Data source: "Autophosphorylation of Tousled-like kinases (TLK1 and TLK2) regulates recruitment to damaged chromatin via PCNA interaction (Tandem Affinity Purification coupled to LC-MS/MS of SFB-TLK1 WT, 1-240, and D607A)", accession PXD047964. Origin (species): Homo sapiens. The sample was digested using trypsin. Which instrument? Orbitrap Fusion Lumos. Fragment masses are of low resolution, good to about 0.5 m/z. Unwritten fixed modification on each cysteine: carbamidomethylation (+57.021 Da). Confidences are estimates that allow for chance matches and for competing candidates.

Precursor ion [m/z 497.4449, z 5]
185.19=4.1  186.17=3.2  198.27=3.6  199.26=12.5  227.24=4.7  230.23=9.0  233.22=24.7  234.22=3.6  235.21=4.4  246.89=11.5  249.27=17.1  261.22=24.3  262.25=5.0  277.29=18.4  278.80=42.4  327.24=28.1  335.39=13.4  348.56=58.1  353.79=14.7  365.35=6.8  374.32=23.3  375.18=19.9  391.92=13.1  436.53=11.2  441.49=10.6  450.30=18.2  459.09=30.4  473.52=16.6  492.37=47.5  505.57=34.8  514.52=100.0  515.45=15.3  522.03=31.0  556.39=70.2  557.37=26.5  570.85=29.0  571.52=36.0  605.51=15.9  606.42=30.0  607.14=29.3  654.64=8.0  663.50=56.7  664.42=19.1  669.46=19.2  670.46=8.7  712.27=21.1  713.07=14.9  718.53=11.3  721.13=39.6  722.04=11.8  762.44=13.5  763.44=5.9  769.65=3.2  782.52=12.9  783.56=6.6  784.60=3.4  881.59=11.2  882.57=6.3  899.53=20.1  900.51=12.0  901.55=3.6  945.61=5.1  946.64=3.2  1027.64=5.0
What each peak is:
ion	m/z
y3^2+ +HM[+15.9949]R	230.23
y4 +P	556.39
y4^2+	278.80
y5 +L	669.46
y5^2+	335.39
y6 +L	782.52
y6^2+	391.92
y7 +Y	945.61
y7^2+	473.52
y8^2+ +P	522.03
b6	762.44
b7 +H	899.53
b7^2+	450.30
b8 +Q	1027.64
b8^2+	514.52
b9^2+ +L	570.85
b10^2+ +A	606.42
b12^2+ +ND	721.13
b13^2+ +P	769.65
b15^3+ +YL	605.51
b2-H2O	227.24
b11-H2O^2+	654.64
b11^2+ or b5	663.50
y4 isotope	557.37
y5 isotope	670.46
b6 isotope	763.44
b7 isotope	900.51
y7 isotope	946.64
Possible identities:
- EDRFDVHQLANDPYLLPHM[+15.9949]R picked at isotope +1, probability 95%
Calculated mass: 2481.1859 Da
Bond coverage: 11 of 19
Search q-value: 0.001
Protein match: Serine/threonine-protein kinase tousled-like 1 (TLK1, Q9UKI8)
Position in protein: 720-739
Order not fixed by the main ion series: E1-V6, N11-D12, H18-R20